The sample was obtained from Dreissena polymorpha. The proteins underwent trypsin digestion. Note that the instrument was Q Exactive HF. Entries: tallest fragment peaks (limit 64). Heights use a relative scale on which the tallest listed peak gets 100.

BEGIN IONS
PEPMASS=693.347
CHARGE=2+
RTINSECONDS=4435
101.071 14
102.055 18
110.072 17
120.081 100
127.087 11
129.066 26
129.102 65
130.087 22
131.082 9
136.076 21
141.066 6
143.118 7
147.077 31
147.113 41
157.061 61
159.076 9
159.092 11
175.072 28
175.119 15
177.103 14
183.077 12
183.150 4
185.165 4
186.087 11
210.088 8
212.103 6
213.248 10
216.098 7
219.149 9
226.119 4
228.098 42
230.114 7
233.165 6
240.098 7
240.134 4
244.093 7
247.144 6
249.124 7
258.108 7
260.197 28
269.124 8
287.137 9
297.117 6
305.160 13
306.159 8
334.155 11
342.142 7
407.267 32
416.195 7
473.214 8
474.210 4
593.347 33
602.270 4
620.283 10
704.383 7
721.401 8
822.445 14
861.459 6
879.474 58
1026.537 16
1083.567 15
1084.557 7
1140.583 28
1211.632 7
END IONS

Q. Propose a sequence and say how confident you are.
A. SSAGGFGTQWFLK (confidence 99%)

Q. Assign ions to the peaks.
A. imm(Q) (101.071), imm(F) (120.081), internal AG (129.066), y1-H2O (129.102), y1-NH3 (130.087), internal SA-CO (131.082), internal SA-H2O (141.066), a2 (147.077), y1 (147.113), b2-H2O (157.061), internal SA (159.076), imm(W) (159.092), b2 (175.072), internal AGG (186.087), internal TQ-H2O (212.103), internal SAG (216.098), b3-H2O (228.098), internal TQ (230.114), y2 (260.197), internal GTQ-H2O (269.124), internal GTQ (287.137), internal WF-CO (306.159), internal WF (334.155), b5-H2O (342.142), y3 (407.267), internal TQW (416.195), internal GTQW (473.214), y4 (593.347), y5-NH3 (704.383), y5 (721.401), y6 (822.445), y7-H2O (861.459), y7 (879.474), y8 (1026.537), y9 (1083.567), y10 (1140.583), y11 (1211.632)

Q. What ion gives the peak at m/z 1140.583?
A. m/z 1140.583 is labelled y10, which refers to the last 10 residues (GGFGTQWFLK), charge 1+.

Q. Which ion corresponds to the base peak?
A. That's imm(F) at m/z 120.081, in other words the immonium ion of phenylalanine.

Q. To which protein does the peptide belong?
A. Dolichyl-diphosphooligosaccharide--protein glycosyltransferase subunit STT3A (DPMN_022692, A0A9D4NMX3), residues 3 to 15.